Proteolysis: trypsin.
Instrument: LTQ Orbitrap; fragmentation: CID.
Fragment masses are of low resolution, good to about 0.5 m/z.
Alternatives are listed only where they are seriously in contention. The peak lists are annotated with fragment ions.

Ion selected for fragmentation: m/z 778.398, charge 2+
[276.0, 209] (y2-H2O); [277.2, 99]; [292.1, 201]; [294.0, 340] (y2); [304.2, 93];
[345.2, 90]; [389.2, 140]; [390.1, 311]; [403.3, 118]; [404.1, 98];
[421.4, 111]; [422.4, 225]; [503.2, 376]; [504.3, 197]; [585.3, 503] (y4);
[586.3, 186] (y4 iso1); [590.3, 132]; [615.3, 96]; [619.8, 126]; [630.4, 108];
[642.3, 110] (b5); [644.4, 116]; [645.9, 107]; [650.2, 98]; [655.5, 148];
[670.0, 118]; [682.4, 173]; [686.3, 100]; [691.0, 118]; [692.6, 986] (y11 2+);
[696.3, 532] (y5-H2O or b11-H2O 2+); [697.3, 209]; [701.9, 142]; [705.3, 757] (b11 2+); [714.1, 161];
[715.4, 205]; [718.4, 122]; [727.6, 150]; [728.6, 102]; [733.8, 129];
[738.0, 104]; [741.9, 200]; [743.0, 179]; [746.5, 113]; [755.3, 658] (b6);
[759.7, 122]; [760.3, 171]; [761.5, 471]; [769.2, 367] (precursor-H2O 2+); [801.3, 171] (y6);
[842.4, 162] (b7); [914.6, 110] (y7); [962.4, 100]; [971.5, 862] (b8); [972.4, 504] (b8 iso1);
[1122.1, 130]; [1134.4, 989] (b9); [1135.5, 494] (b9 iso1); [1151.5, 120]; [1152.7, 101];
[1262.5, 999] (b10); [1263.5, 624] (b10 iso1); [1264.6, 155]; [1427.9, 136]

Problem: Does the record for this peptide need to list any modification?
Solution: Yes. Modification list: carbamidomethylation on the N-terminus.

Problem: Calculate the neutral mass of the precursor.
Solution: First m/z − 1.00728, then × 2: 1554.781 Da.

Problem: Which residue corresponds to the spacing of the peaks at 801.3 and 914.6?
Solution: The gap is 113.3, which matches leucine or isoleucine (L/I), residue mass 113.1.

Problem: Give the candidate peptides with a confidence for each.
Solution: [+57.0215]-DANRQISEYKFK (0.90)

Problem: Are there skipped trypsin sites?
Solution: Yes: after R4 and K10 (2 in all).

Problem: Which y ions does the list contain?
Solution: y2, y4, y6, y7 and y11.